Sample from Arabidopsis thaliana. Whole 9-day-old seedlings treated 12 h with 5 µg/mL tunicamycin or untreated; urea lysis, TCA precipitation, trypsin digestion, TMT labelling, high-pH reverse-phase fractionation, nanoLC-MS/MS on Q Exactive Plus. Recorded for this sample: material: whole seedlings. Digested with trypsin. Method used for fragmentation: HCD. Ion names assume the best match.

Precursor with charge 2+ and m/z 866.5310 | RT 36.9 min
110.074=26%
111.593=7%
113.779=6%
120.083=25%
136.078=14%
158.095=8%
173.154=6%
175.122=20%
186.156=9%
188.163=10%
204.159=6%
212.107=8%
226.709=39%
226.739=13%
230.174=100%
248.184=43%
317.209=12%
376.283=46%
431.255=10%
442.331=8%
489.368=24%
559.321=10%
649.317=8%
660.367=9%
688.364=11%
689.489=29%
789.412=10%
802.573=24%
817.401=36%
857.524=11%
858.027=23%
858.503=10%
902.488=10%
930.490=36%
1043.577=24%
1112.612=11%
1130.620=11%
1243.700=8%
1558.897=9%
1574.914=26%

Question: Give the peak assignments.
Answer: y1 +K[TMT6plex] 376.283 | y2 +L 489.368 | y4 +SL 689.489 | y5 +I 802.573 | b1 +[TMT6plex]-S 317.209 | b2 +N 431.255 | b3 +Q 559.321 | b4 +E 688.364 | b5 +E 817.401 | b6 +I 930.490 | b7 +I 1043.577 | b8 +S 1130.620 | b9 +L 1243.700 | b8-18 1112.612 | a4 660.367 | a5 789.412 | a6 902.488 | precursor-18^2 857.524 | precursor-17^2 858.027 | whole tag 230.174

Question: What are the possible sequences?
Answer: [TMT6plex]-SNQEEIISLLK[TMT6plex] (confidence 99%)